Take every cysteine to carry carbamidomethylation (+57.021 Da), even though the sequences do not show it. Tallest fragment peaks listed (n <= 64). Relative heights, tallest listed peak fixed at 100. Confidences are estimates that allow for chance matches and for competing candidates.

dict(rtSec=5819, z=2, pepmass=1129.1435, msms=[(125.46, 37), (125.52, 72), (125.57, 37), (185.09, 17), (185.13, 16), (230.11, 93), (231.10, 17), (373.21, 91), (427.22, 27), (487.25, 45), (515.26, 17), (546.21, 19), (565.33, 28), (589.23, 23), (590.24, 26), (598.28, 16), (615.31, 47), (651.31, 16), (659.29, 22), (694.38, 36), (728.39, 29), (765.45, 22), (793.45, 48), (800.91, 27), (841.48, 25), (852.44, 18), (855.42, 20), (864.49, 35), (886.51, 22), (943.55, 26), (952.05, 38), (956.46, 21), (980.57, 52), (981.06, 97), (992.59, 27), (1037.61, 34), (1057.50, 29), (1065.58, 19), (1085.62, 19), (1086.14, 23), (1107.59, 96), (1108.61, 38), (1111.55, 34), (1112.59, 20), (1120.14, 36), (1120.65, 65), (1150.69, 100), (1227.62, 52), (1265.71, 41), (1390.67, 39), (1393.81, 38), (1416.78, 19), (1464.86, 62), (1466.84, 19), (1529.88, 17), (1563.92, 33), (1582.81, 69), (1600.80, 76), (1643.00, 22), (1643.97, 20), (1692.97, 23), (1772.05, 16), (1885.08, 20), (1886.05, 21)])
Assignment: SPLGPIEVAKDPIVLIQNPEK [very strong, 99%]
Theoretical neutral mass: 2256.2729 Da
Mass error: -0.2 ppm
Explained intensity: 51%
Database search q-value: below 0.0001
Precursor neutral mass: 2256.272 Da
Ion assignments:
m/z 185.09: b2
m/z 373.21: y3
m/z 487.25: y4
m/z 565.33: b6
m/z 598.28: y5-NH3
m/z 615.31: y5
m/z 694.38: b7
m/z 728.39: y6
m/z 765.45: b15++
m/z 793.45: b8
m/z 841.48: y7
m/z 864.49: b9
m/z 943.55: y17-NH3++
m/z 952.05: y17++
m/z 980.57: y18++
m/z 992.59: b10
m/z 1085.62: y20++
m/z 1107.59: b11
m/z 1120.14: precursor-H2O++
m/z 1120.65: precursor-NH3++
m/z 1150.69: y10
m/z 1265.71: y11
m/z 1393.81: y12
m/z 1464.86: y13
m/z 1529.88: b15
m/z 1563.92: y14
m/z 1643.00: b16
m/z 1692.97: y15
m/z 1885.08: b18
m/z 1886.05: y17-NH3

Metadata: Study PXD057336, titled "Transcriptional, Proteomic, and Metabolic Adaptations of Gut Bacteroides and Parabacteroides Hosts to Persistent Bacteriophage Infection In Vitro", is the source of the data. The protease used was trypsin. Recorded with HCD fragmentation (instrument: Orbitrap Exploris 480).